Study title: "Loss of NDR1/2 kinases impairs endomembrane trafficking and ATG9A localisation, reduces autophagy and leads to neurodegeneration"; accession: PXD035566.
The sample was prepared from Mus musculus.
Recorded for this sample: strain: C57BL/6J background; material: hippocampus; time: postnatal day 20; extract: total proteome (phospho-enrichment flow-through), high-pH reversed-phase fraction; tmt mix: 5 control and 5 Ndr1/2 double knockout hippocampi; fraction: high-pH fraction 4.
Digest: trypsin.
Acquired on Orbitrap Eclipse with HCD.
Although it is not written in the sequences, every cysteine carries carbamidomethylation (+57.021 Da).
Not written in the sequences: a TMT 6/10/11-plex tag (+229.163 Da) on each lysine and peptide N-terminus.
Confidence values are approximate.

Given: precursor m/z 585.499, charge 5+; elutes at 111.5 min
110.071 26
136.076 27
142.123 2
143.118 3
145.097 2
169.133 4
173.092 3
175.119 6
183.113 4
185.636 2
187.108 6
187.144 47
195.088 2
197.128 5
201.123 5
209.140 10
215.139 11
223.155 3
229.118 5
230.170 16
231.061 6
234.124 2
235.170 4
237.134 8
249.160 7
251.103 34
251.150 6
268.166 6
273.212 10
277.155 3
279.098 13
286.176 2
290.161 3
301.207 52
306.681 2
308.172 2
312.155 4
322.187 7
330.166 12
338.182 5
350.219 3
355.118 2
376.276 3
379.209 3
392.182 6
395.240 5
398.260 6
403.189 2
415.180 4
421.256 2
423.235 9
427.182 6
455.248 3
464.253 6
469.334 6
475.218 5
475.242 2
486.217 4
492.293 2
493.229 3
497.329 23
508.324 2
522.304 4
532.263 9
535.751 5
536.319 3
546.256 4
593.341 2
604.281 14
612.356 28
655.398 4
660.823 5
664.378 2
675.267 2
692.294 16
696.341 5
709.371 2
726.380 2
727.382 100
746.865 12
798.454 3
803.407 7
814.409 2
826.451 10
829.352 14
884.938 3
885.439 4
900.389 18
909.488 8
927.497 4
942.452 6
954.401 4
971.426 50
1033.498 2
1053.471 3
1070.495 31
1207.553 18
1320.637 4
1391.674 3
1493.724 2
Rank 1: APVDDVTLDYLTALHVAAHCGHYR (99%)
PTMs: only the fixed ones
Molecular formula: C127[13C]4H200N35[15N]O38S
Theoretical neutral mass: 2922.4650 Da
Source protein: Ankyrin-2 (Ank2, Q8C8R3)
Residues: 356-379
Observed mass: 2922.459 Da
Stretches of unproven order: none
Ion assignments:
- 727.382: b5
- 301.207: b1
- 971.426: y8
- 187.144: internal-TL-CO
- 251.103: internal-DY-CO
- 1070.495: y9
- 612.356: b4
- 136.076: imm(Y)
- 110.071: imm(H)
- 497.329: b3
- 1207.553: y10
- 900.389: y7
- 230.170: whole tag
- 692.294: y5
- 829.352: y6
- 604.281: y10^2
- 279.098: internal-DY
- 330.166: internal-TLD
- 746.865: y13^2
- 215.139: internal-TL
- 273.212: a1
- 826.451: b6
- 209.140: internal-HV-CO
- 423.235: internal-TALH
- 532.263: y4
- 909.488: b7-H2O
- 237.134: internal-HV
- 322.187: internal-ALH
- 803.407: y14^2
- 249.160: internal-YL-CO
- 251.150: internal-LH
- 175.119: y1
- 469.334: a3
- 427.182: internal-PVDD
- 942.452: y16^2
- 231.061: internal-DD
- 268.166: internal-LTA-H2O
- 392.182: internal-LDY
- 398.260: b2
- 660.823: y11^2
- 229.118: internal-LD
- 197.128: internal-PV
- 201.123: internal-VT
- 535.751: y9^2
- 696.341: y12^2
- 338.182: y2
- 1320.637: y11
- 169.133: internal-PV-CO
- 927.497: b7
- 954.401: y8-NH3
- 312.155: internal-PVD
- 415.180: y6^2
- 885.439: y15^2+i
- 486.217: y8^2
- 183.113: internal-VT-H2O
- 350.219: internal-LHV
- 493.229: internal-TLDY
- 1391.674: y12
- 379.209: internal-HVAA
- 173.092: internal-TA
- 798.454: a6
- 884.938: y15^2
- 277.155: internal-YL
- 223.155: internal-LH-CO
- 1053.471: y9-NH3
- 421.256: internal-ALHV
- 355.118: internal-HCG
- 675.267: y5-NH3
- 475.242: y3
- 308.172: internal-HVA
- 403.189: y10^3
- 195.088: internal-GH
- 709.371: b5-H2O
- 286.176: internal-LTA
- 145.097: internal-TA-CO